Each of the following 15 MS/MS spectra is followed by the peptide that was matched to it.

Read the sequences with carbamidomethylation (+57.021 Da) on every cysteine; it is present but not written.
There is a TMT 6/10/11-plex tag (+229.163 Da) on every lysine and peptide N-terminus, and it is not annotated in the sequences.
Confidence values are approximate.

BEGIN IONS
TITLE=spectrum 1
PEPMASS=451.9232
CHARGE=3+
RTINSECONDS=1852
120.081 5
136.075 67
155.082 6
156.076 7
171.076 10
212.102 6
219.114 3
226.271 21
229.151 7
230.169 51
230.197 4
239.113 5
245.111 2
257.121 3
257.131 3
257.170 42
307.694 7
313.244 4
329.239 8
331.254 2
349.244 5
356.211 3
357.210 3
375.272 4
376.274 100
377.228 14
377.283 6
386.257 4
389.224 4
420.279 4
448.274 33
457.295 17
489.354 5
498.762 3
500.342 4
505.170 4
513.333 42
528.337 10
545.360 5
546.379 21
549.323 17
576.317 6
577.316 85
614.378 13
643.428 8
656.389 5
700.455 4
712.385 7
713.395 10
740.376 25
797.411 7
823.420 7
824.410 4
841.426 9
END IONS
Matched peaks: 376.27 y1 +K, 513.33 y2 +H, 257.17 y2 2+, 614.38 y3 +T, 307.69 y3 2+, 389.22 y4 2+ +Y, 448.27 b2 +FA, 577.32 b3 +E, 740.38 b4 +Y, 841.43 b5 +T, 823.42 b5-H2O, 349.24 a1, 420.28 a2, 549.32 a3, 712.39 a4, 239.11 internal TH, 120.08 immonium F, 136.08 immonium Y, 230.17 intact tag
Peptide candidates:
#1 FAEYTHK (confident, 99%)

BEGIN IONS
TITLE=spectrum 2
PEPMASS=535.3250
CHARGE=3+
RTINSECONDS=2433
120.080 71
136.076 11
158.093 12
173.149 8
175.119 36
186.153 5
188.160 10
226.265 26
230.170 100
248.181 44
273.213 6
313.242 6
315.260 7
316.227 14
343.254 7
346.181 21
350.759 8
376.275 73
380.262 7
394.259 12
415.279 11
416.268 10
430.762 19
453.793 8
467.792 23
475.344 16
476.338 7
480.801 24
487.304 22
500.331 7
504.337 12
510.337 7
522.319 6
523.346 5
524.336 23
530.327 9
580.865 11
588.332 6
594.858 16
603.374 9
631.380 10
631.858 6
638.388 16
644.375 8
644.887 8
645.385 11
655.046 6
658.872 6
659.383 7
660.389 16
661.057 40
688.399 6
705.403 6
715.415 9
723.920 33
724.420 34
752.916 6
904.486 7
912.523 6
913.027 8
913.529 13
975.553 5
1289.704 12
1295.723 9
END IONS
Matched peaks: 175.12 y1 +R, 416.27 y3 +QL, 644.38 y5 +VE, 343.25 b1 +L, 350.76 b2 2+ +K, 480.80 b4 2+ +ME, 530.33 b5 2+ +V, 594.86 b6 2+ +E, 715.42 b8 2+ +QL, 158.09 y1-NH3, 315.26 a1, 230.17 intact tag
Peptide candidates:
#1 LKMEVEQLR (probable, 90%)

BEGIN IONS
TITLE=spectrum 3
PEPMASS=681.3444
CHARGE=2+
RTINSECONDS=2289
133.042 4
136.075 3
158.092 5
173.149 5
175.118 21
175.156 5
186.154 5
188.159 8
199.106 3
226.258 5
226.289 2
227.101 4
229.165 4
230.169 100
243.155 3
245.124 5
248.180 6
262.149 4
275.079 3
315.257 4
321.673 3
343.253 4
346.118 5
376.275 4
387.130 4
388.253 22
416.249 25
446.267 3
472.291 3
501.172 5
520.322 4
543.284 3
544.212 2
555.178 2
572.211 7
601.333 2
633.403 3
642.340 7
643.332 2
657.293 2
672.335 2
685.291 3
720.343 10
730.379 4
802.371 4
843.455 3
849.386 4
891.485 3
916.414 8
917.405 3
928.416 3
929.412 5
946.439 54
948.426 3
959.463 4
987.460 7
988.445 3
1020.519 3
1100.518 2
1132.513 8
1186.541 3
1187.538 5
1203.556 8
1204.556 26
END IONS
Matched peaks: 175.12 y1 +R, 262.15 y2 +S, 446.27 y4 +AL, 720.34 y6 +CN, 849.39 y7 +E, 946.44 y8 +P, 416.25 b1 +W, 642.34 b3 +PE, 802.37 b4 +C, 916.41 b5 +N, 987.46 b6 +A, 158.09 y1-NH3, 245.12 y2-NH3, 543.28 y5-NH3, 928.42 y8-H2O, 929.41 y8-NH3, 388.25 a1, 959.46 a6, 672.34 precursor-H2O 2+, 346.12 internal CNA, 387.13 internal PEC, 501.17 internal PECN, 572.21 internal PECNA, 685.29 internal PECNAL, 133.04 immonium C(cam), 230.17 intact tag
Peptide candidates:
#1 WPECNALSR (confident, 99%)

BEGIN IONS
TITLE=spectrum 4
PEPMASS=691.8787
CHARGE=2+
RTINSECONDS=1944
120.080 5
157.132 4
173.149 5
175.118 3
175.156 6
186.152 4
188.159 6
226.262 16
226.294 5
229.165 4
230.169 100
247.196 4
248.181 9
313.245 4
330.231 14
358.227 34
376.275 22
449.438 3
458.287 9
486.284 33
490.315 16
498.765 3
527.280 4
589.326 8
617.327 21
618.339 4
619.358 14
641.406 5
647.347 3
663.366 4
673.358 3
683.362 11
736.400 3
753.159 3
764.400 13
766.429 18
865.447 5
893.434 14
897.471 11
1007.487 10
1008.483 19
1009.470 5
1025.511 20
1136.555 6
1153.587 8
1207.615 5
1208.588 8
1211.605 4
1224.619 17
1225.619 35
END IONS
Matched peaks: 376.28 y1 +K, 490.32 y2 +N, 619.36 y3 +E, 766.43 y4 +F, 897.47 y5 +M, 1025.51 y6 +Q, 358.23 b1 +Q, 486.28 b2 +Q, 617.33 b3 +M, 764.40 b4 +F, 893.43 b5 +E, 1007.49 b6 +N, 1008.48 y6-NH3, 330.23 a1, 458.29 a2, 589.33 a3, 736.40 a4, 865.45 a5, 683.36 precursor-NH3 2+, 120.08 immonium F, 230.17 intact tag
Peptide candidates:
#1 QQMFENK (confident, 99%)

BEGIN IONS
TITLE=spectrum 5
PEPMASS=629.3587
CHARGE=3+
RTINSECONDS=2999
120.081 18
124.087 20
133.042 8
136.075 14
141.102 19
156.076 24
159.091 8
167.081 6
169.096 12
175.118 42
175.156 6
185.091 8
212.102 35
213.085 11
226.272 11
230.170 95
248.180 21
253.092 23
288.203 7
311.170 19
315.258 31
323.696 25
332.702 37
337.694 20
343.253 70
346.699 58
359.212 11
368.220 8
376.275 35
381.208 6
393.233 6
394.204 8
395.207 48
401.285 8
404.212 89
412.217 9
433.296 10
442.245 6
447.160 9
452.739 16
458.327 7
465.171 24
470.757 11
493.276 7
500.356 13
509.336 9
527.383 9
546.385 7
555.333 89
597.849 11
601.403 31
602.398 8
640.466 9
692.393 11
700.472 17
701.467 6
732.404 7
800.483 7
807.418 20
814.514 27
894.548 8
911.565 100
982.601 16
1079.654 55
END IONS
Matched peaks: 175.12 y1 +R, 288.20 y2 +L, 401.29 y3 +L, 500.36 y4 +V, 601.40 y5 +T, 700.47 y6 +V, 814.51 y7 +N, 911.57 y8 +P, 982.60 y9 +A, 1079.65 y10 +P, 597.85 y11 2+ +D, 343.25 b1 +I, 555.33 b3 +PD, 692.39 b4 +H, 346.70 b4 2+, 807.42 b5 +D, 404.21 b5 2+, 452.74 b6 2+ +P, 337.69 b4-H2O 2+, 395.21 b5-H2O 2+, 315.26 a1, 141.10 internal PA-CO, 169.10 internal PA, 185.09 internal PD-CO, 212.10 internal PN, 213.09 internal PD, 253.09 internal DH, 311.17 internal PNV, 412.22 internal PNVT, 465.17 internal PDHD, 230.17 intact tag
Peptide candidates:
#1 IPDHDPAPNVTVLLR (confident, 99%)

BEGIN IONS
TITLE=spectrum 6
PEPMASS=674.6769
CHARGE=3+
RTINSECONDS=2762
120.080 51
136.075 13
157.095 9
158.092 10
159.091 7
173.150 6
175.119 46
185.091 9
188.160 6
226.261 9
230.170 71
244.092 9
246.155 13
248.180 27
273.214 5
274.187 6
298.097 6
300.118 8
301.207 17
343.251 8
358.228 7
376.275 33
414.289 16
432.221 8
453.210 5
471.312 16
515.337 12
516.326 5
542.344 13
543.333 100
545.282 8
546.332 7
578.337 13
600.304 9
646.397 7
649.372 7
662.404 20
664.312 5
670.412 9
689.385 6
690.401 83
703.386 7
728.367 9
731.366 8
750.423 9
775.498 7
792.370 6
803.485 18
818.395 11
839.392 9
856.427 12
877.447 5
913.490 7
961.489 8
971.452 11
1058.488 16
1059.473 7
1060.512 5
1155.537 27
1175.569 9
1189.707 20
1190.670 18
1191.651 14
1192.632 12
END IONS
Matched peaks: 175.12 y1 +R, 274.19 y2 +V, 664.31 y5 +NEM(ox), 792.37 y6 +Q, 301.21 b1 +A, 414.29 b2 +L, 543.33 b3 +E, 690.40 b4 +F, 803.49 b5 +I, 158.09 y1-NH3, 728.37 y6-CH4SO, 856.43 y7-CH4SO, 971.45 y8-CH4SO, 1058.49 y9-CH4SO, 1155.54 y10-CH4SO, 273.21 a1, 515.34 a3, 662.40 a4, 300.12 internal PSD, 120.08 immonium F, 230.17 intact tag
Peptide candidates:
#1 ALEFIPSDQQNEM(ox)VR (confident, 99%)

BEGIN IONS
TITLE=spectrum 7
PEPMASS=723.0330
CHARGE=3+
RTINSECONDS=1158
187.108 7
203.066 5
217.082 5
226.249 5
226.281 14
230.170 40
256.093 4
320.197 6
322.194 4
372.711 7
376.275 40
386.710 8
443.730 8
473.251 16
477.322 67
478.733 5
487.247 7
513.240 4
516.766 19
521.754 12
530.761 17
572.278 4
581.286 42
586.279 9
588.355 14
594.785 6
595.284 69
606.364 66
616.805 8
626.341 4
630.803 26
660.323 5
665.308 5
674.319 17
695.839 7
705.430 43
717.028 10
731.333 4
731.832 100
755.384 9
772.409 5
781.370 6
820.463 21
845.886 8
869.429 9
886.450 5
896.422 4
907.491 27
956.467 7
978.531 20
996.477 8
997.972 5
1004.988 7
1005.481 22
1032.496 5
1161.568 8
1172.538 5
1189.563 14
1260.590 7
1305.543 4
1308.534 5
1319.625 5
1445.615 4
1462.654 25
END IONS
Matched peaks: 376.28 y1 +K, 477.32 y2 +T, 606.36 y3 +E, 705.43 y4 +V, 820.46 y5 +D, 907.49 y6 +S, 978.53 y7 +A, 772.41 b4, 386.71 b4 2+, 886.45 b5 +N, 443.73 b5 2+, 487.25 b6 2+ +S, 530.76 b7 2+ +S, 1189.56 b8 +E, 595.28 b8 2+, 1260.59 b9 +A, 630.80 b9 2+, 674.32 b10 2+ +S, 1462.65 b11 +D, 731.83 b11 2+, 781.37 b12 2+ +V, 845.89 b13 2+ +E, 588.36 y3-H2O, 626.34 b3-NH3, 755.38 b4-NH3, 869.43 b5-NH3, 956.47 b6-NH3, 478.73 b6-NH3 2+, 521.75 b7-H2O 2+, 1172.54 b8-NH3, 586.28 b8-H2O 2+, 665.31 b10-H2O 2+, 1445.62 b11-NH3, 1161.57 a8, 717.03 precursor-H2O 3+, 203.07 internal SD, 217.08 internal SE, 230.17 intact tag
Peptide candidates:
#1 QREENSSEASDVETK (probable, 90%)
#2 RQEENSSEASDVETK (unlikely, 5%)

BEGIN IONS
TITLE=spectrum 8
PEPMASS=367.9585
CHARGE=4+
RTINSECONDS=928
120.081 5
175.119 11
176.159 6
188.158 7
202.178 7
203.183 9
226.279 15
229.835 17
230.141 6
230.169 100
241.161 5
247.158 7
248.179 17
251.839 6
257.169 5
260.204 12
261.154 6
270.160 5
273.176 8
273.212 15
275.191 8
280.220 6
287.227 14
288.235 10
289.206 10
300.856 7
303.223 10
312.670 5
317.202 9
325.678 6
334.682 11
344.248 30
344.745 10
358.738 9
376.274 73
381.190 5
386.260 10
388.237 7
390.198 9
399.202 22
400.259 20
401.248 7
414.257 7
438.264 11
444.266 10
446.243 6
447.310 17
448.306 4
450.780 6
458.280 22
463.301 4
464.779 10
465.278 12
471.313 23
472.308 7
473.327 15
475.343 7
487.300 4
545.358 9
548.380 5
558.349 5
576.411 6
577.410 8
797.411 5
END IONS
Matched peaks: 376.27 y1 +K, 447.31 y2 +A, 438.26 b2 +AH, 270.16 b3 2+ +T, 334.68 b4 2+ +E, 399.20 b5 2+ +E, 261.15 b3-H2O 2+, 325.68 b4-H2O 2+, 390.20 b5-H2O 2+, 273.21 a1, 230.17 intact tag
Peptide candidates:
#1 AHTEEPQAK (confident, 99%)

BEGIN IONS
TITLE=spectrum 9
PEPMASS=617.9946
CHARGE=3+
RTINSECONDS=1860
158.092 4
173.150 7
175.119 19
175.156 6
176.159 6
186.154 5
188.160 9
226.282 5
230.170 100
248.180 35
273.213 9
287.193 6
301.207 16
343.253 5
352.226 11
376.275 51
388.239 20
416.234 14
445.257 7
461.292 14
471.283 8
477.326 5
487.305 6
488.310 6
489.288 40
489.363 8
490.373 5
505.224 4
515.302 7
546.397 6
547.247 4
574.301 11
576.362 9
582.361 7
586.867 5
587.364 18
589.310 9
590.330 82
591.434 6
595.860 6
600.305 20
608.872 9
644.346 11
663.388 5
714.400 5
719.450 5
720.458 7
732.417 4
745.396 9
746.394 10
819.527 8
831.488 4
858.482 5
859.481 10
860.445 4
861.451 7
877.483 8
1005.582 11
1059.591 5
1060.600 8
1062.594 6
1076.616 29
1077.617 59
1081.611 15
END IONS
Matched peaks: 376.28 y1 +K, 489.36 y2 +L, 877.48 y6, 343.25 b1 +I, 732.42 b5, 861.45 b6 +E, 859.48 y6-H2O, 860.45 y6-NH3, 714.40 b5-H2O, 230.17 intact tag
Peptide candidates:
#1 INSSTENSDEGLK (probable, 90%)

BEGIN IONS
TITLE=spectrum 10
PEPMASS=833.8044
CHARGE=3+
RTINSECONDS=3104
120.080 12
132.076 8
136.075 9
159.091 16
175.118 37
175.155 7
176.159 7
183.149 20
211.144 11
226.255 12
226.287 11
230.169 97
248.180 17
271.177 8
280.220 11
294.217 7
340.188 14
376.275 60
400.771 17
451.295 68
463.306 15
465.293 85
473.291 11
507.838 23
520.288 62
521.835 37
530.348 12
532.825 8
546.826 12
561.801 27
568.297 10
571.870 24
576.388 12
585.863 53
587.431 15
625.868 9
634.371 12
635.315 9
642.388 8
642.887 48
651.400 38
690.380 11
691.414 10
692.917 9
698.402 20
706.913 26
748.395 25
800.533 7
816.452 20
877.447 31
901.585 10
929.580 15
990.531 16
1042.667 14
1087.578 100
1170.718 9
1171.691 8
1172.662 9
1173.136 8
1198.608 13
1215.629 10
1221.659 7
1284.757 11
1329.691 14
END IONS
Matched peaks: 175.12 y1 +R, 520.29 y4 +TML, 635.32 y5 +D, 748.40 y6 +L, 877.45 y7 +E, 990.53 y8 +L, 1087.58 y9 +P, 1215.63 y10 +Q, 1329.69 y11 +N, 587.43 b1 +K, 294.22 b1 2+, 800.53 b3 +VN, 400.77 b3 2+, 929.58 b4 +E, 465.29 b4 2+, 1042.67 b5 +L, 521.84 b5 2+, 1170.72 b6 +Q, 585.86 b6 2+, 1284.76 b7 +N, 642.89 b7 2+, 706.91 b8 2+ +Q, 271.18 y2-NH3, 1198.61 y10-NH3, 634.37 b7-NH3 2+, 698.40 b8-NH3 2+, 901.59 a4, 183.15 internal PL-CO, 211.14 internal PL, 340.19 internal PLE, 568.30 internal PLELD, 230.17 intact tag
Peptide candidates:
#1 KVNELQNQPLELDTMLR (confident, 99%)

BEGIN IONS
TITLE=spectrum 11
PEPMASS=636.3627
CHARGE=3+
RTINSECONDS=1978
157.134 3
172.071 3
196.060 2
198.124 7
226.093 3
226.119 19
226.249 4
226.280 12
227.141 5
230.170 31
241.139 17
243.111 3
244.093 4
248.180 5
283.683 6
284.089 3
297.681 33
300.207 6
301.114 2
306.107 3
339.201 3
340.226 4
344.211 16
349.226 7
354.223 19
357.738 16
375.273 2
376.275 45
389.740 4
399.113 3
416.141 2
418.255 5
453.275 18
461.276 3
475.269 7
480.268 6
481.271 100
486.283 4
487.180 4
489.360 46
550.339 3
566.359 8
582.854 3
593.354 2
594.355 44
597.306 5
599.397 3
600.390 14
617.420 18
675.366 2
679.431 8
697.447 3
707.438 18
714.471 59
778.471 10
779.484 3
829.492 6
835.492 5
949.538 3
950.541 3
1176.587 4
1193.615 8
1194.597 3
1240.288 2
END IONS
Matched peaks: 376.28 y1 +K, 489.36 y2 +L, 617.42 y3 +Q, 714.47 y4 +P, 357.74 y4 2+, 829.49 y5 +D, 344.21 b1 +N, 481.27 b2 +H, 241.14 b2 2+, 594.36 b3 +I, 297.68 b3 2+, 707.44 b4 +L, 354.22 b4 2+, 778.47 b5 +A, 389.74 b5 2+, 835.49 b6 +G, 418.26 b6 2+, 949.54 b7 +N, 475.27 b7 2+, 1193.62 b9 +ED, 597.31 b9 2+, 600.39 y3-NH3, 697.45 y4-NH3, 349.23 y4-NH3 2+, 1176.59 b9-NH3, 453.28 a2, 566.36 a3, 172.07 internal GN, 198.12 internal PQ-CO, 226.12 internal PQ, 244.09 internal NE, 301.11 internal GNE, 339.20 internal PQL, 416.14 internal GNED, 230.17 intact tag, 950.54 b7 M+1
Peptide candidates:
#1 NHILAGNEDPQLK (confident, 99%)

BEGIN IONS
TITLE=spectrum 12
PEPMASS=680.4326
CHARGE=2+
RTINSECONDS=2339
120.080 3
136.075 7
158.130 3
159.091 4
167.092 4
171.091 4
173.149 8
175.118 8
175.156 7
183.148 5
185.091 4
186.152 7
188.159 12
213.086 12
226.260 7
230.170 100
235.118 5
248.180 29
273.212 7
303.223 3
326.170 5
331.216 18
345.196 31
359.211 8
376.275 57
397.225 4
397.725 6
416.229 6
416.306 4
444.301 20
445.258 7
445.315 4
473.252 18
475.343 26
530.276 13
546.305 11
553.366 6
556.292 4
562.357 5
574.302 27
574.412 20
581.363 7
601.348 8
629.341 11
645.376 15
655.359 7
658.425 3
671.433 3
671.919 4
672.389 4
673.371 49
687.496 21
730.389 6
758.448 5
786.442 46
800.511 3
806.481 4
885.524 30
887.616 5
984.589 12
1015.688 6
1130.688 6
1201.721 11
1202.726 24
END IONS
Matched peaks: 376.28 y1 +K, 475.34 y2 +V, 574.41 y3 +V, 687.50 y4 +I, 887.62 y6 +TV, 345.20 b1 +D, 473.25 b2 +Q, 574.30 b3 +T, 673.37 b4 +V, 885.52 b6 +IV, 984.59 b7 +V, 556.29 b3-H2O, 655.36 b4-H2O, 445.26 a2, 546.31 a3, 645.38 a4, 671.43 precursor-H2O 2+, 671.92 precursor-NH3 2+, 230.17 intact tag
Peptide candidates:
#1 DQTVIVVK (confident, 99%)

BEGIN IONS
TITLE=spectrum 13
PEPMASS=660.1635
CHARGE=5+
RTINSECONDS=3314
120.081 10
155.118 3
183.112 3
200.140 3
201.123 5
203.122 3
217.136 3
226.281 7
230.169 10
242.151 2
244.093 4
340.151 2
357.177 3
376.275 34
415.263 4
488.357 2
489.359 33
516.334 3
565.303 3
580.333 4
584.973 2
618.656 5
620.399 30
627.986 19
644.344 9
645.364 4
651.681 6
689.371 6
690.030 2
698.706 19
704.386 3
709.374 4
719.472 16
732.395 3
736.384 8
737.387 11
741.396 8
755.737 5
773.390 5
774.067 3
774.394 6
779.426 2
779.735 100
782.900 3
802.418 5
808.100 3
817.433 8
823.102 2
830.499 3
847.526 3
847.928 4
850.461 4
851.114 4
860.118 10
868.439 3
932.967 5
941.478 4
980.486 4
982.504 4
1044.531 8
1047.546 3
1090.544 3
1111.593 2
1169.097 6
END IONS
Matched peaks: 376.28 y1 +K, 489.36 y2 +L, 620.40 y3 +M, 719.47 y4 +V, 847.53 y5 +Q, 644.34 b4, 773.39 b5 +E, 565.30 b8 2+ +VTR, 584.97 b14 3+, 941.48 b15 2+ +E, 627.99 b15 3+, 1047.55 b17 2+ +VL, 698.71 b17 3+, 1111.59 b18 2+ +Q, 741.40 b18 3+, 1169.10 b19 2+ +D, 779.74 b19 3+, 817.43 b20 3+ +I, 860.12 b21 3+ +Q, 830.50 y5-NH3, 868.44 b14-NH3 2+, 932.97 b15-NH3 2+, 982.50 b16-NH3 2+, 183.11 internal VT-H2O, 201.12 internal VT, 242.15 internal LQ, 244.09 internal QD, 357.18 internal LQD, 230.17 intact tag
Peptide candidates:
#1 EVADEVTRPRPSGEEVLQDIQVMLK (confident, 99%)

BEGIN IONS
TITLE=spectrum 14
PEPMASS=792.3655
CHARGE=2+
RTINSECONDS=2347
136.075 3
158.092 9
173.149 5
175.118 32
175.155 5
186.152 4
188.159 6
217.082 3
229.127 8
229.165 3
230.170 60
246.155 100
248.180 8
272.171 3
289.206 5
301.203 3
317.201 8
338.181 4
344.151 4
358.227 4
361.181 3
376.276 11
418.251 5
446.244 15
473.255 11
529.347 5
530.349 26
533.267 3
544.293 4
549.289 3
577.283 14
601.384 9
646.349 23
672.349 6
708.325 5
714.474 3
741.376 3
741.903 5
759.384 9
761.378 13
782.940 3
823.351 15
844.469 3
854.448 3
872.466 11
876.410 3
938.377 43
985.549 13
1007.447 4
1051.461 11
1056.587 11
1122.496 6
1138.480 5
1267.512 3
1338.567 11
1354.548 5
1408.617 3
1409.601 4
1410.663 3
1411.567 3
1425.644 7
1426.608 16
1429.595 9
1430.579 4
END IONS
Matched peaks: 175.12 y1 +R, 246.16 y2 +A, 361.18 y3 +D, 533.27 y5 +AT, 646.35 y6 +L, 761.38 y7 +D, 876.41 y8 +D, 1007.45 y9 +M, 1138.48 y10 +M, 317.20 b1 +S, 446.24 b2 +E, 577.28 b3 +M, 708.33 b4 +M, 823.35 b5 +D, 938.38 b6 +D, 1051.46 b7 +L, 1122.50 b8 +A, 1338.57 b10 +TD, 1409.60 b11 +A, 158.09 y1-NH3, 229.13 y2-NH3, 289.21 a1, 418.25 a2, 549.29 a3, 217.08 internal TD, 230.17 intact tag
Peptide candidates:
#1 SEMMDDLATDAR (confident, 99%)

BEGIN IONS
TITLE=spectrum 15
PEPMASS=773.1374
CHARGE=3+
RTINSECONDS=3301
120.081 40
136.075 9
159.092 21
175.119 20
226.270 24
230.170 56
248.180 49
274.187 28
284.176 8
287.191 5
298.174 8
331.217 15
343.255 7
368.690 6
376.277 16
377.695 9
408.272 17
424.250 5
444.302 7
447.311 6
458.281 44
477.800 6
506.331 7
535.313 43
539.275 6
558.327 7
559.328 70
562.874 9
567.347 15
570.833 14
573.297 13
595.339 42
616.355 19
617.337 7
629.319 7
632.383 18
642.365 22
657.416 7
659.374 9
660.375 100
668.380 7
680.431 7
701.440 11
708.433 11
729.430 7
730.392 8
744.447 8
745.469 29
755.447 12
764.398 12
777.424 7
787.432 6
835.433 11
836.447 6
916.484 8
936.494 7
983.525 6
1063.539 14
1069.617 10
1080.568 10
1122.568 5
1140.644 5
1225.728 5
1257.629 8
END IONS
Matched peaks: 376.28 y1 +K, 668.38 y3 +YE, 983.53 y6 +SLD, 1080.57 y7 +P, 343.26 b1 +L, 408.27 b3 2+ +KD, 506.33 b5 2+ +VP, 562.87 b6 2+ +L, 1063.54 y7-NH3, 136.08 immonium Y, 230.17 intact tag
Peptide candidates:
#1 LKDVPLLPSLDYEK (probable, 90%)

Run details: Organism of origin: Homo sapiens. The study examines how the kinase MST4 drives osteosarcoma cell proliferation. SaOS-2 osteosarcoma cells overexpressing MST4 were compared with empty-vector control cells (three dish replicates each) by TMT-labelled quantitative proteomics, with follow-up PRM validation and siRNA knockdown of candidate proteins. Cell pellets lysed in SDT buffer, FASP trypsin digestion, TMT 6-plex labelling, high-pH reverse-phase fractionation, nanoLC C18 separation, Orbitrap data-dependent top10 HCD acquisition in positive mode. Conditions of this sample: strain: SaOS-2; material: osteosarcoma cells; tmt mix: MST4 overexpression and empty vector control, three replicates each. Cleavage enzyme: trypsin. Mass spectrometer Orbitrap Fusion, fragmentation HCD.